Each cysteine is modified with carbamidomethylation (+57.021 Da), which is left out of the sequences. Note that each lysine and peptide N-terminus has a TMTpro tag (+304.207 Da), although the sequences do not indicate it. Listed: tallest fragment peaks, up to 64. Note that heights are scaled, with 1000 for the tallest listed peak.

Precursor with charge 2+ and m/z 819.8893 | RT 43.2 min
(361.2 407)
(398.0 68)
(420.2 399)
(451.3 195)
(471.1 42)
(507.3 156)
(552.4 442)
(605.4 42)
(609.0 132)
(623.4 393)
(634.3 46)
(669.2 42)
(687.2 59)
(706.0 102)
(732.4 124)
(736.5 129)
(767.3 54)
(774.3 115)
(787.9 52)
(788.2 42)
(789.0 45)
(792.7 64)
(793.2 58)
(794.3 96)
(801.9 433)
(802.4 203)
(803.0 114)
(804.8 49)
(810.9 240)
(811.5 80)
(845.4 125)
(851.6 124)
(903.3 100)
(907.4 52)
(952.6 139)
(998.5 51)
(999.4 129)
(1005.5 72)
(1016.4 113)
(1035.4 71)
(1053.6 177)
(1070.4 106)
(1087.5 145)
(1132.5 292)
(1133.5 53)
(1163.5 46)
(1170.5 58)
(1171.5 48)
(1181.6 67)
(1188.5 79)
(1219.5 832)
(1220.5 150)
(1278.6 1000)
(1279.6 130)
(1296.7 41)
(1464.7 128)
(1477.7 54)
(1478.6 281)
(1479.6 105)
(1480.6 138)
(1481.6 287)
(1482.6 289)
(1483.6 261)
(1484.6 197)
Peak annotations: y3 (361.2) | y6 (634.3) | y7 (794.3) | y8 (907.4) | y10 (1035.4) | y11 (1132.5) | y12 (1219.5) | b1 (420.2) | b2 (507.3) | b5 (732.4) | b6 (845.4) | b7 (1005.5) | b9 (1163.5) | b10 (1278.6) | b12 (1464.7) | p-H2O²⁺ (810.9) | y11+i (1133.5) | y12+i (1220.5) | b10+i (1279.6)
Possible sequences: {"DSPGAICSADGER": "99%"}
Monoisotopic mass: 1637.7640 Da
Precursor mass error: +0.0 ppm
Share of listed intensity explained: 43%
Bond coverage: 9 of 12
Protein: Glycogen debranching enzyme (KY5_2555c, A0A291Q7W4)
Position in protein: 430-442
Taxon: Streptomyces formicae

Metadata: Species sampled: Streptomyces formicae. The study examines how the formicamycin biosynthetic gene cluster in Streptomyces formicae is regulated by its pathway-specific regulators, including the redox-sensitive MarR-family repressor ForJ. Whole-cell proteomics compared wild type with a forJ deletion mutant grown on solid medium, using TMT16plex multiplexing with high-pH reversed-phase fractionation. Conditions of this sample: material: whole-cell biomass; medium: SFM agar; time: 5 days growth. Proteins were cut into peptides with trypsin. Spectra from Orbitrap Eclipse, fragmentation method CID. The fragment scans are low resolution (about ±0.5 m/z).